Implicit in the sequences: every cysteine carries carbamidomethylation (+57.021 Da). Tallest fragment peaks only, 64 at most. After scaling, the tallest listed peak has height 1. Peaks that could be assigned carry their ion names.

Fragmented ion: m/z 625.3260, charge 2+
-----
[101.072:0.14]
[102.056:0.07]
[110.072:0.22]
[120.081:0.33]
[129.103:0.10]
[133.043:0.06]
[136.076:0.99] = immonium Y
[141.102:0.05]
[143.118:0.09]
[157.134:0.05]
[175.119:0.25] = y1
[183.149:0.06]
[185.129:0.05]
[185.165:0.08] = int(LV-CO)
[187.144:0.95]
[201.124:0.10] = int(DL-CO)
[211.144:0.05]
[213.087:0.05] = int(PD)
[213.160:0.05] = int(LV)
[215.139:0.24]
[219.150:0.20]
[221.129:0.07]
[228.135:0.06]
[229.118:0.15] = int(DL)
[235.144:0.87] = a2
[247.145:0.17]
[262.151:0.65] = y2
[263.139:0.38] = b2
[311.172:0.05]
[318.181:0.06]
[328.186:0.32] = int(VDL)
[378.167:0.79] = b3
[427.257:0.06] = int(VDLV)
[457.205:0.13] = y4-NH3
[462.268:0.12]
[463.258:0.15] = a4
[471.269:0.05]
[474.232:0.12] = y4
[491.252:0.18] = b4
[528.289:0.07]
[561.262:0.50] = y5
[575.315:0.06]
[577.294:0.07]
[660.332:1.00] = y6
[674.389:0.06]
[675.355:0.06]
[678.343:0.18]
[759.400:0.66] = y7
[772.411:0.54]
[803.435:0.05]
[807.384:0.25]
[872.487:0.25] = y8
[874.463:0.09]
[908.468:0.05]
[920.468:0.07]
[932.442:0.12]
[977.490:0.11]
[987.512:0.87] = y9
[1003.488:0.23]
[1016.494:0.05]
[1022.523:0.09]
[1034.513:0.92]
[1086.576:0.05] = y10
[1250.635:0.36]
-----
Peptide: YVDLVVSPDSR (near certain, 99%)
Calculated monoisotopic mass: 1248.6350 Da
Precursor mass error: +1.9 ppm
Matched intensity: 56%
From protein: Lysine--tRNA ligase (lysX1, A0ABY3YUJ0)
Taxon: Streptomyces rimosus

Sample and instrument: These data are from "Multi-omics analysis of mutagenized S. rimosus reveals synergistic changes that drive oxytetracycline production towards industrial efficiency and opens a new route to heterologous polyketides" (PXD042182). Source species: Streptomyces rimosus subsp. rimosus. Experimental condition: material: cells. The peptides result from digestion with trypsin. Instrument for these spectra: Q Exactive HF. Processing: isotope clusters collapsed and converted to charge 1; other peaks left as measured.